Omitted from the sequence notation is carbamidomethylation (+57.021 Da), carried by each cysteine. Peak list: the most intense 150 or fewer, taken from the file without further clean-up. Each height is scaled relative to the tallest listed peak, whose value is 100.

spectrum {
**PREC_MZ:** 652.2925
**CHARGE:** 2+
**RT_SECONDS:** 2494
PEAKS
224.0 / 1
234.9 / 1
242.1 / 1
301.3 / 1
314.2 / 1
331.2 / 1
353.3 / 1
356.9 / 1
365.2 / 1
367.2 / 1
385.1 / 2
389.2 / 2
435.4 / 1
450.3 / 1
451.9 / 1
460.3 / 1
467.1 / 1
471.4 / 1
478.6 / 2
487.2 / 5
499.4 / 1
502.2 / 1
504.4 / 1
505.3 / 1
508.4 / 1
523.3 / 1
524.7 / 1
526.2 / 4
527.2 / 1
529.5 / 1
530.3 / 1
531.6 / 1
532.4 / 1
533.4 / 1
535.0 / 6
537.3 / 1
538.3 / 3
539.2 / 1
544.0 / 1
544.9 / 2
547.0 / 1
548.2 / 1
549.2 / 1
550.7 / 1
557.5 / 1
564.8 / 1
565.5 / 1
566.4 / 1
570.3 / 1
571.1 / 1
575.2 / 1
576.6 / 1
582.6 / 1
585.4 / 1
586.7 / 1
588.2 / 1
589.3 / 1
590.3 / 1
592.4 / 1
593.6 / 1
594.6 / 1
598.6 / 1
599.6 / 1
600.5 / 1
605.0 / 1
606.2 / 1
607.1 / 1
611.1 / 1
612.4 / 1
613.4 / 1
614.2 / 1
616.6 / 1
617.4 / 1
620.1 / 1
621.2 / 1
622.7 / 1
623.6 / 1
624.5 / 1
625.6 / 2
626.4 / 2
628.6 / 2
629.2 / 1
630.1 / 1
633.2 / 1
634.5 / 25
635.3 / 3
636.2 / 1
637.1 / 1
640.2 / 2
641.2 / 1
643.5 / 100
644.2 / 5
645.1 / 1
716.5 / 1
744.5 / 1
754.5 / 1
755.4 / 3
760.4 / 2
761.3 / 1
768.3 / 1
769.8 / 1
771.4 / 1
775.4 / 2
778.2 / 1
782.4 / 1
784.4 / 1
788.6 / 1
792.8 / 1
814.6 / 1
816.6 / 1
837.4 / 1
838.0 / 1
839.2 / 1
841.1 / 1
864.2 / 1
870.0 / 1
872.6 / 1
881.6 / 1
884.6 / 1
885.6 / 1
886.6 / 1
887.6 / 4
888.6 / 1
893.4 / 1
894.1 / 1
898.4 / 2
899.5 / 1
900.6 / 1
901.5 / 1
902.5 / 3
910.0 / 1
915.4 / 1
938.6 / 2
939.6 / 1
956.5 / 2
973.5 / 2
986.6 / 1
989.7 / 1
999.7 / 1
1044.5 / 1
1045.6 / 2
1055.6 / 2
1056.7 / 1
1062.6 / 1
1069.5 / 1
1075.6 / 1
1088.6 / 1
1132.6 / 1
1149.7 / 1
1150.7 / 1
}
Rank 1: QSDAFNDHFSK(+8)
Certainty: near certain
Modifications: a heavy SILAC label on K11; Molecular formula: C50[13C]6H78N14[15N]2O20; Calculated mass: 1302.5720 Da; Mass error: -1.2 ppm; Intensity explained: 45%; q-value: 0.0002; Source protein: Signal transduction protein TRAP (traP, Q7A2Q4); Residues: 131-141; Taxon: Staphylococcus aureus
Matched peaks:
y4 526.2
y6 755.4
y7 902.5
y8^2+ 487.2
b9-17 1045.6
precursor-18^2+ 643.5
y4 iso1 527.2

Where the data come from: The sample was taken from Staphylococcus aureus subsp. aureus str. Newman. The digesting enzyme was trypsin. Precursor fragmentation: CID. Expect fragment mass errors of up to 0.5 m/z.